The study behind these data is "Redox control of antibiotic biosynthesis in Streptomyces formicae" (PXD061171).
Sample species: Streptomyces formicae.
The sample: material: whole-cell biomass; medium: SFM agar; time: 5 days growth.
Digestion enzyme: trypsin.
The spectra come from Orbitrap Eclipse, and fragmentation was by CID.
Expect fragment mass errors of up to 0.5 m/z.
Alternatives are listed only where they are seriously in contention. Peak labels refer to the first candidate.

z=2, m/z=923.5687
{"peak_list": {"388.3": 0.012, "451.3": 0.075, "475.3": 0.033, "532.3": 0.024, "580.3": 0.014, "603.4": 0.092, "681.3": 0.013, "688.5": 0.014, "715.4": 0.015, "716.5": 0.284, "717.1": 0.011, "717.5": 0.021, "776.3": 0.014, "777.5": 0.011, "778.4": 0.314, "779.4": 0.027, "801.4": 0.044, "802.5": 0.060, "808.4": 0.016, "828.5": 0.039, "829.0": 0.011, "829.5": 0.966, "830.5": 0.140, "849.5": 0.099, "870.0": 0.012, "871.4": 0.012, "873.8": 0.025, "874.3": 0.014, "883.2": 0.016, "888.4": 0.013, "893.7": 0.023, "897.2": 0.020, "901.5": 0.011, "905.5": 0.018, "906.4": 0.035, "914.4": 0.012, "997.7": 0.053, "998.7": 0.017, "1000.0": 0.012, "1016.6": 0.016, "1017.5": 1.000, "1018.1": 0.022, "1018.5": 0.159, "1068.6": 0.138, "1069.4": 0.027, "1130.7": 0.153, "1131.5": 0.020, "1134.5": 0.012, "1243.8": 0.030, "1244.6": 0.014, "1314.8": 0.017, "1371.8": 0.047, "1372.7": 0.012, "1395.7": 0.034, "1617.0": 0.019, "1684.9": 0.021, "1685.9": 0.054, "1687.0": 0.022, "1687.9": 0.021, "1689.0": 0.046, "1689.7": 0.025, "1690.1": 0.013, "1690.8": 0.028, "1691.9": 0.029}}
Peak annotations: y(1) +K(tmtpro) = 451.3; y(4) +PTE = 778.4; y(5) +A = 849.5; y(7) +PA = 1017.5; y(8) +I = 1130.7; y(9) +L = 1243.8; y(11) +GA = 1371.8; b(2) +(tmtpro)-GL = 475.3; b(3) +G = 532.3; b(4) +A = 603.4; b(5) +L = 716.5; b(6) +I = 829.5; b(8) +PA = 997.7; b(9) +A = 1068.6; b(12) +PTE = 1395.7; a(6) = 801.4; y(4) 13C = 779.4; b(6) 13C = 830.5; b(8) 13C = 998.7; y(8) 13C = 1131.5; y(9) 13C = 1244.6; y(11) 13C = 1372.7
ID: (tmtpro)-GLGALIPAAPTEK(tmtpro)
Conf.: 99%
Close rivals: nothing close
Molecular formula: C72[13C]14H146N16[15N]4O23 | Monoisotopic mass: 1845.1221 Da | Intensity explained: 78% | Backbone bonds with an ion: 8 of 12 | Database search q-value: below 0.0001 | Source protein: Chromosome (Plasmid) partitioning protein ParB (KY5_4056c, A0A291QC70) | Protein positions: 11-23 | Precursor neutral mass: 1845.123 Da | Order taken from the database: G1-L2, P7-A8, P10-E12